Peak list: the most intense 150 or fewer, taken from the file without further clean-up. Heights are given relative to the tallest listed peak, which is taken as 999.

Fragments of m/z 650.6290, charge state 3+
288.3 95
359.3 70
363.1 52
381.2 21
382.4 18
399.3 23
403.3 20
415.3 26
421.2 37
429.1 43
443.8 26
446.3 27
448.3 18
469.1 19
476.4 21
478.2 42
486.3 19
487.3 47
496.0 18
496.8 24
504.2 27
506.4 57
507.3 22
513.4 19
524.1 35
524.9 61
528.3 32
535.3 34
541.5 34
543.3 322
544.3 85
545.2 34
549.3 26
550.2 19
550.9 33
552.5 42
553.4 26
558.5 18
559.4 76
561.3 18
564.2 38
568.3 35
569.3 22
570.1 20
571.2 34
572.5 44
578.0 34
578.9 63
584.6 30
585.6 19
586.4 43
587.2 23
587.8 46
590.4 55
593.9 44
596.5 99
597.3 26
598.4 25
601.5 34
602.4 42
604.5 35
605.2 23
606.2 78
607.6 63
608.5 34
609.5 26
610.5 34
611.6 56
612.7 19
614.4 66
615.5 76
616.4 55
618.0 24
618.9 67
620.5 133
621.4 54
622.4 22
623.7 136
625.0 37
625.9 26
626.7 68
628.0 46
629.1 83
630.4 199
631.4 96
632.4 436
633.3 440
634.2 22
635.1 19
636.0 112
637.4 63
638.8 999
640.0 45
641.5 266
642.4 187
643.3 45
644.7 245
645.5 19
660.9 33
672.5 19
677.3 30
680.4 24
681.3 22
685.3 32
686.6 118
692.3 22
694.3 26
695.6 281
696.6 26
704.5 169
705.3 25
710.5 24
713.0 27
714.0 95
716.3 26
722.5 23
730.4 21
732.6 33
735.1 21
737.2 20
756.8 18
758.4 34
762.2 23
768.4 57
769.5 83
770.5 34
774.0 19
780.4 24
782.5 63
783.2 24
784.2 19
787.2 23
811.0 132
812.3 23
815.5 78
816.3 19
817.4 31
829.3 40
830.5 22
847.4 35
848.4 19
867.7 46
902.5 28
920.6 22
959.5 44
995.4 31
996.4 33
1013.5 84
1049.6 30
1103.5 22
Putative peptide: Q[+0.9840]SLGHGQ[+0.9840]HGSGSGQSPSPSR (0.95)
Modifications: deamidation on Q1 and deamidation on Q7 | Theoretical neutral mass: 1948.8623 Da | Share of listed intensity explained: 20% | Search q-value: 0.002 | From protein: Hornerin (HRNR, Q86YZ3) | Taxon: Homo sapiens | Precursor neutral mass: 1948.865 Da
Interpreted peaks: 446.3 y4; 543.3 y5; 544.3 y5 isotope; 630.4 y6; 631.4 y6 isotope; 644.7 parent-H2O^3; 695.6 b15-H2O^2; 704.5 b15^2; 714.0 y15^2; 758.4 y7; 811.0 y17^2; 847.4 b8; 848.4 b8 isotope; 959.5 y10; 1103.5 y12

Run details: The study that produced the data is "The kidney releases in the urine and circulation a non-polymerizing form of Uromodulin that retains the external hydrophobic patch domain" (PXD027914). The origin of the sample is Homo sapiens. Sample details: method: Orbitrap Fusion Lumos, trypsin digest, CID. Digestion was done with trypsin. Ions fragmented via CID. MS2 resolution: low (0.5 m/z tolerance).